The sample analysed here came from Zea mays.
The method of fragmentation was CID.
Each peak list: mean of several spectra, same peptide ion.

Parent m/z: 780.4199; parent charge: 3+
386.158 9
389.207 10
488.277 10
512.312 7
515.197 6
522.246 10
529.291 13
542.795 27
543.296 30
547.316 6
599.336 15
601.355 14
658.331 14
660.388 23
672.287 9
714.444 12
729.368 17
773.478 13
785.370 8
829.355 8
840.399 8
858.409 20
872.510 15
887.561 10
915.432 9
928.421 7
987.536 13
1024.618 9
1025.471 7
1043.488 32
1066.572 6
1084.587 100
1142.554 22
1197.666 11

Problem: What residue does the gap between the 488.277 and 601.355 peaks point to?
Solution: Between the peaks lies a gap of 113.078, matching leucine or isoleucine (L/I), for which the residue mass is 113.084.

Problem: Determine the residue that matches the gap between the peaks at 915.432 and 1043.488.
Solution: Difference 128.056, in line with glutamine (Q) (residue mass 128.059).

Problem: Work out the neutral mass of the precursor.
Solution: Mass (neutral) 2338.238 Da, computed as (m/z − 1.00728) × 3.

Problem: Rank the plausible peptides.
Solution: TLSQVEAEGQVLPDGTLLVGGQK
Estimated confidence: very high, 99%

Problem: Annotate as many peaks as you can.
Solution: 389.207 y4, 488.277 y5, 601.355 y6, 714.444 y7, 872.510 y9, 987.536 y10, 1084.587 y11, 542.795 y11^2, 1197.666 y12, 599.336 y12^2, 529.291 b5, 658.331 b6, 729.368 b7, 858.409 b8, 915.432 b9, 1043.488 b10, 1142.554 b11, 1066.572 y11-18, 840.399 b8-18, 1025.471 b10-18, 386.158 internal AEGQ, 543.296 y11^2 M+1

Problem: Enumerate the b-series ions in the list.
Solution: b5, b6, b7, b8, b9, b10 and b11.

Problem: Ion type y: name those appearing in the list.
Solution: y4, y5, y6, y7, y9, y10, y11 and y12.